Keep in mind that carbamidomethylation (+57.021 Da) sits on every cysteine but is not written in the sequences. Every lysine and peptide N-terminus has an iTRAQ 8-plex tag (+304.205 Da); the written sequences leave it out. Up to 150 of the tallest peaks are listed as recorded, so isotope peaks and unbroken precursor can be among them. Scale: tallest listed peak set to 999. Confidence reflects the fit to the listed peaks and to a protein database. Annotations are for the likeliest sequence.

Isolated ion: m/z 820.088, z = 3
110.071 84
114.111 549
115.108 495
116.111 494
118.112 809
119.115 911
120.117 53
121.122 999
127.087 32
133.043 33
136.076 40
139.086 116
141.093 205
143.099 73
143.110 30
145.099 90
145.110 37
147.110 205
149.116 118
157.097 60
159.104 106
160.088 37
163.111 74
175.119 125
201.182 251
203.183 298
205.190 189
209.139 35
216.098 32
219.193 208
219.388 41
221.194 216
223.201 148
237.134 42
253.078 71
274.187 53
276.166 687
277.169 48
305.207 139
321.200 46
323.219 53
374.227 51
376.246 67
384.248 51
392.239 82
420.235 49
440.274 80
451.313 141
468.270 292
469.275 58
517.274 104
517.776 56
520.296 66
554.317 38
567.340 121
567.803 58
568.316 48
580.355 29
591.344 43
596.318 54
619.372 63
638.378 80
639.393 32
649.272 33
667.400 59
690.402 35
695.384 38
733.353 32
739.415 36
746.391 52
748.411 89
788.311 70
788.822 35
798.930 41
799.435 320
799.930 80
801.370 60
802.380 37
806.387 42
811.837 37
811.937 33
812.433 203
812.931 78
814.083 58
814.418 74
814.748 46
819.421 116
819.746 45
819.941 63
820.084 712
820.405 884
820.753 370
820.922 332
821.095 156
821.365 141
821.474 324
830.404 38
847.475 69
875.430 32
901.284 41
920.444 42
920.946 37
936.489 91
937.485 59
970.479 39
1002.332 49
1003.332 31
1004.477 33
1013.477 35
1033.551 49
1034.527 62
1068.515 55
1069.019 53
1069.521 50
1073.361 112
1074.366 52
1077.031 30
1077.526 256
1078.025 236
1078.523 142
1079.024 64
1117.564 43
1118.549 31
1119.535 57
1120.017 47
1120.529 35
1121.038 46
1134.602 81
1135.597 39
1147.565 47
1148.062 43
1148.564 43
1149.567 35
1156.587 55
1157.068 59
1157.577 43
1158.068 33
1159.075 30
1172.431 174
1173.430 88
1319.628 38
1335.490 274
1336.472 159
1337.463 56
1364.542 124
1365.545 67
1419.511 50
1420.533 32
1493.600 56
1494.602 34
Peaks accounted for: 451.313 -> y1 +K, 580.355 -> y2 +E, 1134.602 -> y7, 567.803 -> y7++, 806.387 -> y11++, 920.444 -> y13++ +EV, 392.239 -> b1 +S, 520.296 -> b2 +Q, 619.372 -> b3 +V, 748.411 -> b4 +E, 847.475 -> b5 +V, 875.430 -> b13++, 1004.477 -> b15++ +EE, 1117.564 -> y7-NH3, 814.083 -> precursor-H2O+++, 820.084 -> precursor+++, 133.043 -> C(cam) immonium, 114.111 -> tag reporter, 115.108 -> tag reporter, 116.111 -> tag reporter, 118.112 -> tag reporter, 119.115 -> tag reporter, 120.117 -> tag reporter, 121.122 -> tag reporter, 814.418 -> precursor-H2O+++ isotope, 814.748 -> precursor-H2O+++ 2nd isotope, 920.946 -> y13++ isotope, 1135.597 -> y7 isotope
Assignment: SQVEVCMSVPGRDEEK
How sure: more likely than not, 75%
Observed mass: 2457.242 Da

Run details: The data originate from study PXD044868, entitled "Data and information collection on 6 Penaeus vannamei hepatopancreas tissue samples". Sample origin: Penaeus vannamei. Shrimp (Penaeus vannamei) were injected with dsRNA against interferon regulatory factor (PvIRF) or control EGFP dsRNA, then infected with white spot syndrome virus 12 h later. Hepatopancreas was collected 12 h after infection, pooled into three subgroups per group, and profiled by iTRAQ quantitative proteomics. The sample: material: hepatopancreas; treatment: white spot syndrome virus infection; time: 12 h post infection. Protease for the digest: trypsin. The experiment used Q Exactive HF as its mass spectrometer.